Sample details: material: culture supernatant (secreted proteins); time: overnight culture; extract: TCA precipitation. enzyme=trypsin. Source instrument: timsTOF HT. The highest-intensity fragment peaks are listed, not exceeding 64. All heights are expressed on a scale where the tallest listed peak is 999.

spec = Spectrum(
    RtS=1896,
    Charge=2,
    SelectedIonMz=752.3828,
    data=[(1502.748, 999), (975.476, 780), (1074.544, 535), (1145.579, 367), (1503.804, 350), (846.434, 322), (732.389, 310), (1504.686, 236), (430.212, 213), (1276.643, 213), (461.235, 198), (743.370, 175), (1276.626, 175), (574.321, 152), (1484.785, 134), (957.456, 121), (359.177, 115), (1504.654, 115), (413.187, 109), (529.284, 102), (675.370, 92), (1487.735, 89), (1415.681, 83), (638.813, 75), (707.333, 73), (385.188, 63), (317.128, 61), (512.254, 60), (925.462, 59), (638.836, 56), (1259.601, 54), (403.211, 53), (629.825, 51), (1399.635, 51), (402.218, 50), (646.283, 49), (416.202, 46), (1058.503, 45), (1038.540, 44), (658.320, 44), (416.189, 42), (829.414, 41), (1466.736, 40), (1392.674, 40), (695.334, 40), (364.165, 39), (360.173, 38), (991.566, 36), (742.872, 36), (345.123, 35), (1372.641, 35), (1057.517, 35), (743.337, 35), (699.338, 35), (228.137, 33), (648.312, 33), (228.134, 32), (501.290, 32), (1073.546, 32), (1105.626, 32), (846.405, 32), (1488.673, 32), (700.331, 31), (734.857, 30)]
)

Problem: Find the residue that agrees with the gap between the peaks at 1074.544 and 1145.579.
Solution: Observed 71.035, residue mass 71.037, matched to alanine (A).

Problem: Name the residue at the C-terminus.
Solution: Lysine (K).

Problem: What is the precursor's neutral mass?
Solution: Evaluating 2 × (m/z − 1.00728) gives 1502.751 Da.

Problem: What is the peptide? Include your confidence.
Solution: LNMAVENGTLGQEK
Confidence: very strong

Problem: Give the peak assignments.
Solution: 461.235 -> y4, 574.321 -> y5, 675.370 -> y6, 732.389 -> y7, 846.434 -> y8, 975.476 -> y9, 1074.544 -> y10, 1145.579 -> y11, 1276.626 -> y12, 638.813 -> y12^2, 228.134 -> b2, 359.177 -> b3, 430.212 -> b4, 529.284 -> b5, 658.320 -> b6, 829.414 -> y8-17, 957.456 -> y9-18, 1057.517 -> y10-17, 1259.601 -> y12-17, 1372.641 -> y13-18, 413.187 -> b4-17, 512.254 -> b5-17, 402.218 -> a4, 743.370 -> p-18^2, 317.128 -> int NMA